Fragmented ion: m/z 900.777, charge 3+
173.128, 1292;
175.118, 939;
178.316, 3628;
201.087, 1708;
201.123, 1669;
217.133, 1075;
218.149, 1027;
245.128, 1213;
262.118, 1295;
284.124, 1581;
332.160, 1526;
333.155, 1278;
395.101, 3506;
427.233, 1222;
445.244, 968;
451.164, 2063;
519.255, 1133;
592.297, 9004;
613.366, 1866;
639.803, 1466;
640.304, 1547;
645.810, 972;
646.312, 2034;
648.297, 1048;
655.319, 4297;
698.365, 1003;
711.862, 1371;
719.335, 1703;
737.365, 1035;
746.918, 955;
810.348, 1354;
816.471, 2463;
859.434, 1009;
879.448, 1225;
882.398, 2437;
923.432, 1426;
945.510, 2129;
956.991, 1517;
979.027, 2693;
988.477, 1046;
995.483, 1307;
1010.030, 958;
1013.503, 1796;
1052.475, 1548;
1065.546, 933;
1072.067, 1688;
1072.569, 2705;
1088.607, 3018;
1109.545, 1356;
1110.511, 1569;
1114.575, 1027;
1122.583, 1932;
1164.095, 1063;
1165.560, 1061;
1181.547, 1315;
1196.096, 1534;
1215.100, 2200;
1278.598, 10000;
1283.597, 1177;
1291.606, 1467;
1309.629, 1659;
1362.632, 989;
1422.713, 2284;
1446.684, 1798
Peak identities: 201.09 (b2) | 201.12 (y2-17) | 218.15 (y2) | 284.12 (internal PAD) | 519.26 (y4) | 639.80 (y11^2) | 640.30 (y11^2+i) | 646.31 (b11-18^2) | 648.30 (y5) | 655.32 (b11^2) | 711.86 (b12^2) | 719.34 (y6) | 879.45 (b7) | 882.40 (y7) | 995.48 (y8) | 1110.51 (y9) | 1181.55 (y10) | 1278.60 (y11) | 1309.63 (b11) | 1422.71 (b12)
Possible sequences:
- EALKWNHGPFEIPADIYAEWDAK (very strong)
Calculated mass: 2699.3020 Da
Explained intensity: 36%
Bond coverage: 12 of 22
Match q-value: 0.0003

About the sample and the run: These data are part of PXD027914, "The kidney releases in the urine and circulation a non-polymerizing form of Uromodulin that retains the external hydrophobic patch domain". Sample conditions: organism: Homo sapiens; method: Orbitrap Fusion Lumos, trypsin digest, EThcD. Protease: trypsin. The peptide ions were fragmented by HCD.